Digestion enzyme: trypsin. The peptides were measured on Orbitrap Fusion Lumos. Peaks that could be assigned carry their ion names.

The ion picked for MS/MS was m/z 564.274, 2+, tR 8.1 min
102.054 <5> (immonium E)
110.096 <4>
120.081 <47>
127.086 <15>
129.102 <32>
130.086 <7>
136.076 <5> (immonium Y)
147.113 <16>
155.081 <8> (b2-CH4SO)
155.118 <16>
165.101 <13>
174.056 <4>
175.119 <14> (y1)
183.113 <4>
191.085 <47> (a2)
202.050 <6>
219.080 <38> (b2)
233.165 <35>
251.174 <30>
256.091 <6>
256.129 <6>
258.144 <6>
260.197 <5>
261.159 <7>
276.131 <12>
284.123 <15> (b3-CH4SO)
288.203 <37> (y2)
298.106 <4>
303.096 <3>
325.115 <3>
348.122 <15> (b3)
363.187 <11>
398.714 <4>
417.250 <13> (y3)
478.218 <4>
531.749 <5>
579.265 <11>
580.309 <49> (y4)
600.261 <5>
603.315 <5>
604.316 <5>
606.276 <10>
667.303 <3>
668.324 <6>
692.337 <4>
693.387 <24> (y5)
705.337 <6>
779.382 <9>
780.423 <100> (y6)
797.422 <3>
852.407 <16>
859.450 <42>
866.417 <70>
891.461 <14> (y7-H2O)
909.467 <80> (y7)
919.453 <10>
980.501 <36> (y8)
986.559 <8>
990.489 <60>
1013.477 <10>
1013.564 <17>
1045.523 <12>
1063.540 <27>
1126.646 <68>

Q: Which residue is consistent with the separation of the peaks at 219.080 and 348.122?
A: The step is 129.042; glutamate (E) has residue mass 129.043 and matches it.

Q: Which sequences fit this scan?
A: M(+15.99)AESLYEIR, near certain